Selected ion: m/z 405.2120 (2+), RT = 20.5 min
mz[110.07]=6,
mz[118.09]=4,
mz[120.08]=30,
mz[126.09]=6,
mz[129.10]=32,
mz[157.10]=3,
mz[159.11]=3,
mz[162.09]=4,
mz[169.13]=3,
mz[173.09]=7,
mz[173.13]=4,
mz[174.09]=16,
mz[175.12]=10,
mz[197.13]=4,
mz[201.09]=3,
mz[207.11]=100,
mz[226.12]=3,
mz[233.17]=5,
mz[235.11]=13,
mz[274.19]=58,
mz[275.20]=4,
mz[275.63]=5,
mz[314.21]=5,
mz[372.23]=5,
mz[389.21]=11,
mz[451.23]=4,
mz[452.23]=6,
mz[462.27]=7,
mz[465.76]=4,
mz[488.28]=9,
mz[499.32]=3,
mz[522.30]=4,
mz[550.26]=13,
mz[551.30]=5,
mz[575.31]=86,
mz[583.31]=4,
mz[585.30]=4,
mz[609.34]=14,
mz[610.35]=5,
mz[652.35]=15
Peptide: SFSVDVR (very high)
Chemical formula: C35H56N10O12
Theoretical neutral mass: 808.4079 Da
Precursor mass error: +1.9 ppm
Cleavages seen: 5 of 6
From protein: Major facilitator superfamily MFS_1 (Amuc_1424, B2UKX3)
Location: 32-38
Species: Akkermansia muciniphila
Neutral mass: 808.409 Da
Specificity: one end was not made by the enzyme
Residues whose order the peaks leave open: S1-F2
Ions assigned: y1 = 175.12, y2 = 274.19, y3 = 389.21, y4 = 488.28, y5 = 575.31, b2 = 235.11, a2 = 207.11, F immonium = 120.08

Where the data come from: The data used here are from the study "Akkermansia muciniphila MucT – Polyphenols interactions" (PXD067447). Material from Akkermansia muciniphila ATCC BAA-835 was analysed. Experimental condition: strain: MucT (ATCC BAA-835); material: cells; medium: basal medium; treatment: vehicle control; time: 12 h. The proteins were cleaved with trypsin. Run on Orbitrap Exploris 480, fragmented with HCD.